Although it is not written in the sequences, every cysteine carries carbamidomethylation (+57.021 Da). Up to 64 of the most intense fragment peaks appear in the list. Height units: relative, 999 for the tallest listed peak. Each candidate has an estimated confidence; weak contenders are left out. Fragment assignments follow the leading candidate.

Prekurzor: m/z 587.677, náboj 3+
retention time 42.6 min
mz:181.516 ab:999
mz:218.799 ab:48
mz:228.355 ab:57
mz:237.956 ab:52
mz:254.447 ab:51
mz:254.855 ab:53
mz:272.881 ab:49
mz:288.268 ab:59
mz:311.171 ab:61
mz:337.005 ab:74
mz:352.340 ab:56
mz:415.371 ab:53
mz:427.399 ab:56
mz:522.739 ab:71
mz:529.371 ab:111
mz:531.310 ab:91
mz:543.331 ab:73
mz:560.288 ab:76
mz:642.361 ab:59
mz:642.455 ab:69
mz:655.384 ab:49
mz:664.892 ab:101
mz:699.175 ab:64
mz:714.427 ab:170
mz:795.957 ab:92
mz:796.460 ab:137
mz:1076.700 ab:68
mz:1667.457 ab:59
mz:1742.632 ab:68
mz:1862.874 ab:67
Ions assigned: 529.371 = y5, 543.331 = y10^2, 560.288 = b10^2, 642.455 = y6, 664.892 = y12^2, 714.427 = y13^2, 795.957 = y14^2, 796.460 = y14^2+i
Top hit: GLYVKDADKEIVAVIK, probability 90%
Modifications: none; Theoretical neutral mass: 1760.0084 Da; Protein match: isoleucine--tRNA ligase (CHLRE_16g651750v5, A8J9F3); Residues: 390-405; Protein's organism: Chlamydomonas reinhardtii; Stretches of unproven order: G1-L2, K5-D6, A7-E10, V12-K16

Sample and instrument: The sample material stems from Chlamydomonas reinhardtii. Experimental condition: strain: CC-4422 (dhc1b-3, mt+); genotype: dhc1b-3 temperature-sensitive dynein-2 heavy chain mutant; material: cilia; treatment: 34 °C for 10 hours, in situ DSSO cross-linking; medium: Tris-acetate-phosphate (TAP); extract: DSSO cross-linked peptides, size exclusion chromatography fraction; fraction: SEC C4. Protease used: trypsin. Note that the instrument was Orbitrap Eclipse.